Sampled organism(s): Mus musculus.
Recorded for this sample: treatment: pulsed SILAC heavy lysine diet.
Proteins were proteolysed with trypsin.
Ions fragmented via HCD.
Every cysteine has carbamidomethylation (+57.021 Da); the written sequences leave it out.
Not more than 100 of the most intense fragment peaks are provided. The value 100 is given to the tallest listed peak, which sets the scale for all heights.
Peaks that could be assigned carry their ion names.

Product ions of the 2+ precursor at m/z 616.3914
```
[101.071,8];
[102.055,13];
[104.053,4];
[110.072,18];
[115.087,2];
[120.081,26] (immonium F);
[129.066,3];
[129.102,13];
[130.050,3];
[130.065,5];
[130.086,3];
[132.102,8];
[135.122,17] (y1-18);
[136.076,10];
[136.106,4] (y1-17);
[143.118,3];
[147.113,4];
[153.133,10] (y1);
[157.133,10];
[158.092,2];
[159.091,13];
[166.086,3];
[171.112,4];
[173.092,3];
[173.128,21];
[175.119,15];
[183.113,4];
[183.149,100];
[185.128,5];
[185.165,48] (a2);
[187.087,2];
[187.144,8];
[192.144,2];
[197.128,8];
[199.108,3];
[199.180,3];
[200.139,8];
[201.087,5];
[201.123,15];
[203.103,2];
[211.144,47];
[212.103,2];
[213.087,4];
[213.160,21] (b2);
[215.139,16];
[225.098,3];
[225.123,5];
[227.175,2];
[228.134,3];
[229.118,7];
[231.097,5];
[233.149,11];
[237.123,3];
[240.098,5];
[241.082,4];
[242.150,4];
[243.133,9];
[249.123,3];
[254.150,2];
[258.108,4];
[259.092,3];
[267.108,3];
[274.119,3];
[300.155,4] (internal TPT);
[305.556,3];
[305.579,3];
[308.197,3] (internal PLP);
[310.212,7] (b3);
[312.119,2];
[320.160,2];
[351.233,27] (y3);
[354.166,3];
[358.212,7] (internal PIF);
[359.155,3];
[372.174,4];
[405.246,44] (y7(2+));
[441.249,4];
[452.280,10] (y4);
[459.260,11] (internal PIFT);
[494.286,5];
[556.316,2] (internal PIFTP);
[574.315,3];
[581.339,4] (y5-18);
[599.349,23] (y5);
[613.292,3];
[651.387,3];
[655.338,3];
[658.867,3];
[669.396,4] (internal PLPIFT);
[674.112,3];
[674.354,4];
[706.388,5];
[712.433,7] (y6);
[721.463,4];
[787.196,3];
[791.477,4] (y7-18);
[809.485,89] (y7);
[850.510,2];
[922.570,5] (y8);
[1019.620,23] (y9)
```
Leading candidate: VLPLPIFTPTK[Label:13C(6)] (prob. 99%)
Mods: a heavy SILAC label on K11
Monoisotopic mass: 1230.7683 Da
Mass error: -0.1 ppm
Matched intensity: 42%
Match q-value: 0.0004
Order taken from the database: V1-L2, P9-T10